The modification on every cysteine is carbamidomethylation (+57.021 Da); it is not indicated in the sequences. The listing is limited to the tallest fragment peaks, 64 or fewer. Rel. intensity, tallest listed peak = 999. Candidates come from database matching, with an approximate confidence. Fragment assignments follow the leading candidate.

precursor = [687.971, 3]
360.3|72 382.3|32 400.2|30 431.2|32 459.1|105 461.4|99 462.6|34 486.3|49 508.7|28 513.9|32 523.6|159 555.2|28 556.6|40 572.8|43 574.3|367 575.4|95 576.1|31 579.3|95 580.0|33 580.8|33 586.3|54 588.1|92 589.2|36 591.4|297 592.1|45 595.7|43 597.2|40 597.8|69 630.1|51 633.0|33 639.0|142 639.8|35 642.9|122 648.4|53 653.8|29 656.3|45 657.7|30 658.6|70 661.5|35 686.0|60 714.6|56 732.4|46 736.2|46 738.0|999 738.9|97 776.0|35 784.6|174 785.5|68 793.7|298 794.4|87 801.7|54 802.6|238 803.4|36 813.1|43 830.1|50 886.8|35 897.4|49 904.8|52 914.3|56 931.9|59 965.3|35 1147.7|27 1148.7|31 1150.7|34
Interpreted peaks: no assignments
Match: no confident match
Observed mass: 2060.891 Da

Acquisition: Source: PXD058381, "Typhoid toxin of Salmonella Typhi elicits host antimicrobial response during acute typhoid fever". Sample from Homo sapiens. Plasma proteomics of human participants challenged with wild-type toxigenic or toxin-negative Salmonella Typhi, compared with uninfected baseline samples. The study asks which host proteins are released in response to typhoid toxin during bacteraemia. Conditions of this sample: material: blood plasma, immunodepleted of 14 abundant proteins. Proteins were proteolysed with trypsin. For these measurements the instrument was LTQ Orbitrap Elite and fragmentation was done by CID. MS2 resolution: low (0.5 m/z tolerance).